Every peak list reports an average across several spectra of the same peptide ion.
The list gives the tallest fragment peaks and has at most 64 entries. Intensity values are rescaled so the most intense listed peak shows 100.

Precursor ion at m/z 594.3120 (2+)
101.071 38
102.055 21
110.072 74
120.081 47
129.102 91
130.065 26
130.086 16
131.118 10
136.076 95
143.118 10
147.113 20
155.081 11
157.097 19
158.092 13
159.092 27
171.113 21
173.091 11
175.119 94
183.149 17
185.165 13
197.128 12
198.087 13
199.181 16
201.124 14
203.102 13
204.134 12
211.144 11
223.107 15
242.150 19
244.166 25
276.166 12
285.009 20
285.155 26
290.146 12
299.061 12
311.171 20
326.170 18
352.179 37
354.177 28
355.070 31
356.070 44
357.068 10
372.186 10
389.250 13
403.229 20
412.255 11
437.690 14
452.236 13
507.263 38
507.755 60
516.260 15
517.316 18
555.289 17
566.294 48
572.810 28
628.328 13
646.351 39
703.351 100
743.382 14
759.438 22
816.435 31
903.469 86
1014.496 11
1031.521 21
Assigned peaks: 175.119: y1 +R, 290.146: y2 +D, 403.229: y3 +L, 566.294: y4 +Y, 703.351: y5 +H, 352.179: y5++, 816.435: y6 +I, 903.469: y7 +S, 452.236: y7++, 1031.521: y8 +Q, 516.260: y8++, 157.097: b1 +(carb)-I, 285.155: b2 +Q, 372.186: b3 +S, 507.263: b8++, 158.092: y1-NH3, 1014.496: y8-NH3, 507.755: y8-NH3++, 354.177: b3-H2O, 129.102: a1, 201.124: SI internal, 101.071: imm Q, 110.072: imm H, 136.076: imm Y
Match: (carb)-IQSIHYLDR
Certainty: secure, 99%
Mods: carbamylation on the N-terminus
Theoretical neutral mass: 1186.6095 Da
Intensity explained: 57%
Protein: Fructose-1,6-bisphosphatase 1 class 2 (glpX, P0A9C9)
Location: 318-326
Order not fixed by the main ion series: none

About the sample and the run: This one is from Escherichia coli. Note that fragmentation was by HCD.